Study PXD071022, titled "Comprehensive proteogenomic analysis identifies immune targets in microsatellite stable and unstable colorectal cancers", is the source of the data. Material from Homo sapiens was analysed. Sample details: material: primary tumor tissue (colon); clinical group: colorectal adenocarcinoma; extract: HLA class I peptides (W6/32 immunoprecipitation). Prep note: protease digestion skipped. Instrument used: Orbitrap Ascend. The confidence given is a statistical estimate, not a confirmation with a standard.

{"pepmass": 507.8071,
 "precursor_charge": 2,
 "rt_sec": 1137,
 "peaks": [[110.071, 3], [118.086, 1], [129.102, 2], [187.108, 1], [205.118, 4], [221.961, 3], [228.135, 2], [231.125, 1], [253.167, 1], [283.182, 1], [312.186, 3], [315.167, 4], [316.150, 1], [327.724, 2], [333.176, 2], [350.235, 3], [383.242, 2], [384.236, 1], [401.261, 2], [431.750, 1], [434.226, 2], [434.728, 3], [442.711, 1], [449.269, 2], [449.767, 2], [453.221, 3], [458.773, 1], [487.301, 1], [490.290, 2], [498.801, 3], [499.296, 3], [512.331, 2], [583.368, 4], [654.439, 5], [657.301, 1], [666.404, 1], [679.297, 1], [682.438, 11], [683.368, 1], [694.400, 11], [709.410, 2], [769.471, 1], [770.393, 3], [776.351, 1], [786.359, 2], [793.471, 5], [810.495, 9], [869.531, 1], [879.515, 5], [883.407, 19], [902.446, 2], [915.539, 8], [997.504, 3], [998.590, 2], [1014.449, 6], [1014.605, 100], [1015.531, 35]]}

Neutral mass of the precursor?
Using (m/z − 1.00728) × 2, the mass is 1013.600 Da.

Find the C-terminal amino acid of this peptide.
Valine, i.e. V.

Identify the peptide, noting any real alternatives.
* LRNKAVQSV - 99%

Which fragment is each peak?
y1	118.086
y2-H2O	187.108
y2	205.118
b2-NH3	253.167
b5-H2O++	283.182
y3-H2O	315.167
y3-NH3	316.150
y3	333.176
b3	384.236
b8++	449.269
precursor-H2O++	498.801
precursor-NH3++	499.296
b4	512.331
b5	583.368
a6	654.439
b6	682.438
b7-NH3	793.471
b7	810.495
b8-H2O	879.515
precursor	1014.605

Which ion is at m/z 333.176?
m/z 333.176, ion y3, the last 3 residues (QSV), charge 1+.

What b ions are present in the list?
b3, b4, b5, b6, b7 and b8.

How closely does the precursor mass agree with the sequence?
Error +1.4 ppm vs. calculated m/z 507.8064.

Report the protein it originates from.
Arpin (ARPIN, Q7Z6K5), residues 10 to 18.